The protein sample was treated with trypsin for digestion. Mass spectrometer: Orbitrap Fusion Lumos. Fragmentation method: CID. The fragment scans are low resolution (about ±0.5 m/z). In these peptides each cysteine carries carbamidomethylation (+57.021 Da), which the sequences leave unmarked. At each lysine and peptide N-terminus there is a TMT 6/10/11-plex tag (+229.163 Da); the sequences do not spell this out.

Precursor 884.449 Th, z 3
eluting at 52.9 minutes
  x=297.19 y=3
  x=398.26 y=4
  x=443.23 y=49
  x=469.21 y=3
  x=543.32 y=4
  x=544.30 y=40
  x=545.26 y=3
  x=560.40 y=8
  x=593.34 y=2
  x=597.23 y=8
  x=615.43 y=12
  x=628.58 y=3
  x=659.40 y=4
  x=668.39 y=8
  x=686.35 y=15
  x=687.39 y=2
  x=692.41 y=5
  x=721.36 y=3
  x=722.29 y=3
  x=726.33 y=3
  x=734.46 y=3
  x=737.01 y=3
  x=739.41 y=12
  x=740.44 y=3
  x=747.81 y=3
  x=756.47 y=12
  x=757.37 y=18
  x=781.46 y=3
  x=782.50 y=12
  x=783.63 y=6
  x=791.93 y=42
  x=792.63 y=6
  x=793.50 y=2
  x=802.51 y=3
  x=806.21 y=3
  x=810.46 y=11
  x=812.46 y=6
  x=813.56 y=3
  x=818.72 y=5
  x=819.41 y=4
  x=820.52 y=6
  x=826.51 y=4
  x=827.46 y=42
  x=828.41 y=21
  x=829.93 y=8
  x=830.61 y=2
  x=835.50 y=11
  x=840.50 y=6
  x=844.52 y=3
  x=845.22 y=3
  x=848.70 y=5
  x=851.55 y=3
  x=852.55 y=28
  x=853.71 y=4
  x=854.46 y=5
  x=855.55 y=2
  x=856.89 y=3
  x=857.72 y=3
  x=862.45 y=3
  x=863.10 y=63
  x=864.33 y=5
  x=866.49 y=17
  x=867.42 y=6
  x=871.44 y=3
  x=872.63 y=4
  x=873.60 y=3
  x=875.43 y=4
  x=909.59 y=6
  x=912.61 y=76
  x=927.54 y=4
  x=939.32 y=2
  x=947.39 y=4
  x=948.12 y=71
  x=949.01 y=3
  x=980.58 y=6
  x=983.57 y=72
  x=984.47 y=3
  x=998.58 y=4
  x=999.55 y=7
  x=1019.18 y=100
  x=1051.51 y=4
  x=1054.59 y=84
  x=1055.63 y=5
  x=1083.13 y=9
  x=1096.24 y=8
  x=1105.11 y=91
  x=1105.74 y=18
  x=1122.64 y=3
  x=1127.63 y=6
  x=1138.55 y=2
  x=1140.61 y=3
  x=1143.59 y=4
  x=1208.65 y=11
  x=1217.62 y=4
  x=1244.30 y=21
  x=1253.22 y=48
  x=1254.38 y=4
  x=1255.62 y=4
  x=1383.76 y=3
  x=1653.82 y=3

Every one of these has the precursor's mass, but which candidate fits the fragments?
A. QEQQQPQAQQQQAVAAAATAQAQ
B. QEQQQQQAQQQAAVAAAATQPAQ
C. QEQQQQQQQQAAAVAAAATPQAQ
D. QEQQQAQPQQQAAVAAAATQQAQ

It's C: QEQQQQQQQQAAAVAAAATPQAQ. Ion types: b and y; matched: 4 for A, 12 for B, 15 for C and 2 for D.

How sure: 99%
Fragment assignments: 443.23: y4; 544.30: y5; 545.26: y5 isotope; 615.43: b3 or y6; 668.39: y7-H2O; 686.35: y7; 687.39: y7 isotope; 726.33: b4-NH3; 739.41: y8-H2O; 756.47: b10^2+; 757.37: y8; 791.93: b11^2+; 810.46: y9-H2O; 827.46: b12^2+; 828.41: y9; 863.10: b13^2+; 871.44: b5; 912.61: b14^2+; 927.54: y10; 948.12: b15^2+; 983.57: b16^2+; 998.58: y11; 999.55: b6; 1019.18: b17^2+; 1051.51: y12-H2O; 1054.59: b18^2+; 1105.11: b19^2+; 1122.64: y13-H2O; 1127.63: b7; 1140.61: y13; 1208.65: b21-H2O^2+; 1217.62: b21^2+; 1244.30: b22-H2O^2+; 1253.22: b22^2+; 1383.76: b9; 1653.82: b12